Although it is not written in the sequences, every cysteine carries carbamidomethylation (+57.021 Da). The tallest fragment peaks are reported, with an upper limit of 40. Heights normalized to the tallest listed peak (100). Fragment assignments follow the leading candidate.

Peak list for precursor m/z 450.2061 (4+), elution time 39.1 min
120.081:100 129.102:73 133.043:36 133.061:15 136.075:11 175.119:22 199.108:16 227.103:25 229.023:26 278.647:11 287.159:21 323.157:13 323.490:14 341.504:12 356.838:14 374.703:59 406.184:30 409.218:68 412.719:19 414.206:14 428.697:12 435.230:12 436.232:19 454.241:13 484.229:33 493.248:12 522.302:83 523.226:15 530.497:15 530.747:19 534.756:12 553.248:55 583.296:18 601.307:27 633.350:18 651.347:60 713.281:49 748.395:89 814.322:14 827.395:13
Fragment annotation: 120.081 immonium F; 133.043 immonium C(cam); 406.184 y3+; 435.230 b6++; 484.229 b7-NH3++; 534.756 b8-NH3++; 553.248 y4+; 713.281 y5+; 814.322 y6+
Sequence: KNRFWHDTCFRCA (fairly confident, 90%)
Mods: only the fixed ones; Chemical formula: C78H112N26O20S2; Monoisotopic mass: 1796.7988 Da; Mass error: -1.9 ppm; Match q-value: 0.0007; From protein: Four and a half LIM domains protein 1 (FHL1, Q13642); Protein positions: 57-69; Measured neutral mass: 1796.795 Da; Order not shown by the fragments: K1-H6, R11-A13
Probable second peptide in the scan: KSHTFPELAYR, 3+, precursor 450.24. Ions: 175.119 y1+; 409.218 y3+; 454.241 b4+; 522.302 y4+; 601.307 b5+; 651.347 y5+; 748.395 y6+; 827.395 b7+

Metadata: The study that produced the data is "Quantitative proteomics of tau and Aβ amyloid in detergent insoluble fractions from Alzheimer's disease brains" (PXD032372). The sample was obtained from Homo sapiens. Recorded for this sample: material: frontal cortex; clinical group: Alzheimer's disease. The proteins underwent Lys-N digestion. Instrument = Orbitrap Eclipse; fragmentation = HCD.